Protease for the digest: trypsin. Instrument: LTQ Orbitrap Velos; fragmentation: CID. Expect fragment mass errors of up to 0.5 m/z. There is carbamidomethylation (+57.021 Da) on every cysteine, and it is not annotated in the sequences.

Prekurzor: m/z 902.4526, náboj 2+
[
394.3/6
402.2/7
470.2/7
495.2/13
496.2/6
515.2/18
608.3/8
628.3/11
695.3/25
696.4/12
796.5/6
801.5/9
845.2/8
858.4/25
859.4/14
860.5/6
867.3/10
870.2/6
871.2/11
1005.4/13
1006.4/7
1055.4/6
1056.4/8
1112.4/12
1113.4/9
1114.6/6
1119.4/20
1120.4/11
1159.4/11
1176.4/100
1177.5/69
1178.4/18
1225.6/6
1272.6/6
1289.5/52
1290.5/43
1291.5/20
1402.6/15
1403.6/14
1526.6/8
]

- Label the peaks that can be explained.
  y(10): 1176.4
y(10) M+1: 1177.5
y(11): 1289.5
y(11) M+1: 1290.5
y(6): 695.3
y(7): 858.4
y(9): 1119.4
b(5): 515.2
y(12): 1402.6
y(12) M+1: 1403.6
y(7) M+1: 859.4
y(4): 495.2
y(8): 1005.4
y(6) M+1: 696.4
y(9) M+1: 1120.4
b(6): 628.3
y(10)-NH3: 1159.4
y(14)^2+: 801.5
y(5): 608.3
y(8) M+1: 1006.4
b(4): 402.2
y(3): 394.3
y(11)-NH3: 1272.6
y(4) M+1: 496.2

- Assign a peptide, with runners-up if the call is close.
  MAAQIIGNM[Oxidation]YSLTDQK[Label:2H(4)]
Conf.: 0.99

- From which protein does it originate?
  Stalled ribosome sensor GCN1 (GCN1, Q92616), residues 1634 to 1649.